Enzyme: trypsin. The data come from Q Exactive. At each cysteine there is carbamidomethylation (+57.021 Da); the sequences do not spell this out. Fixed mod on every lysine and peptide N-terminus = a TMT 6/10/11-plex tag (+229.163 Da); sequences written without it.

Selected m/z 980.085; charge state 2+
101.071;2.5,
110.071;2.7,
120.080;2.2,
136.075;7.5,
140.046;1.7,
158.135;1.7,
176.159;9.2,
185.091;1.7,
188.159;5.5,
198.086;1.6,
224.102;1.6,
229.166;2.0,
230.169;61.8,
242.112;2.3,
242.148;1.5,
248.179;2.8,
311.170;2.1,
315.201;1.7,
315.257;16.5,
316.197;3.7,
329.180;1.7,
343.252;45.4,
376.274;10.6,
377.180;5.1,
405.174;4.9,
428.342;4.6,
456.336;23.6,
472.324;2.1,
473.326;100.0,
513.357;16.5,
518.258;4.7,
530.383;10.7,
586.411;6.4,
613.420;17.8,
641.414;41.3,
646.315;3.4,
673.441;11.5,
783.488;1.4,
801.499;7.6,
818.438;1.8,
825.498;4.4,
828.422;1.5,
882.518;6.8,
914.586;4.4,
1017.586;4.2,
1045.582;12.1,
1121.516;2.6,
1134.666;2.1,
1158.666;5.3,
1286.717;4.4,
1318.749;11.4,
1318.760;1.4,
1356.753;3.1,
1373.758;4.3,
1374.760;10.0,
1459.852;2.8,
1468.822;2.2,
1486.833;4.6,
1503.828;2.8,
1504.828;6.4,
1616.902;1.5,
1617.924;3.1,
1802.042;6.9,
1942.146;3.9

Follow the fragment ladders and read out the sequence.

With a charge of 2+, the precursor at m/z 980.085 amounts to 1958.155 Da as a neutral molecule.

y ions: C-terminus first, starting mass water plus a proton (19.018):
y1 376.274: +357.256 = K(+229.16)
y2 473.326: +97.052 = P
y3 586.411: +113.085 = L/I
y4 673.441: +87.030 = S
y5 801.499: +128.058 = Q
y6 914.586: +113.087 = L/I
y8 1134.666: +220.080 = possibly G + Y (order not shown)
y10 1318.760: +184.094 = possibly P + S (order not shown)
y12 1503.828: +185.068 = possibly A + N, or G + Q (order not shown)
y13 1616.902: +113.074 = L/I
Whole peptide (MH+) minus the last y ion: 342.26 = L/I with the terminal +229.16

b series, N-terminal residue first, counted from a proton (1.007):
b1 343.252: +342.245 = L/I with the terminal +229.16
b2 456.336: +113.084 = L/I
b3 513.357: +57.021 = G
b4 641.414: +128.057 = Q
b6 825.498: +184.084 = possibly P + S (order not shown)
b7 882.518: +57.020 = G
b8 1045.582: +163.064 = Y
b9 1158.666: +113.084 = L/I
b10 1286.717: +128.051 = Q
b11 1373.758: +87.041 = S
b12 1486.833: +113.075 = L/I
From the last b ion to the whole peptide (MH+ - H2O): 454.32 = possibly K(+229.16) + P (order not shown)

Reading, N- to C-terminus: LLGQ<gap 184.084>GYLQSLPK (unresolved stretches are given as masses). I and L are not distinguished.

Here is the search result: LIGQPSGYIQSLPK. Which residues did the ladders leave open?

PS accounts for the 184.084 gap (calc. 184.085).
The whole peptide comes to 1958.161 Da, against 1958.155 measured.

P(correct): 99%
Peak identities: 473.326: y2, 230.169: cleaved tag, 343.252: b1, 641.414: b4, 456.336: b2, 613.420: a4, 513.357: b3, 315.257: a1, 1045.582: b8, 673.441: y4, 376.274: y1, 801.499: y5, 136.075: immonium Y, 882.518: b7, 586.411: y3, 1158.666: b9, 405.174: int(PSGY), 518.258: int(PSGYI), 428.342: a2, 1486.833: b12, 825.498: b6, 1286.717: b10, 914.586: y6, 1373.758: b11, 1017.586: a8, 646.315: int(PSGYIQ), 1503.828: y12, 101.071: immonium Q, 242.112: int(PSG), 1468.822: b12-H2O, 1134.666: y8, 311.170: int(IQS-H2O), 329.180: int(IQS), 185.091: int(PS), 224.102: int(PSG-H2O), 242.148: int(IQ), 1616.902: y13, 1318.760: y10, 783.488: y5-H2O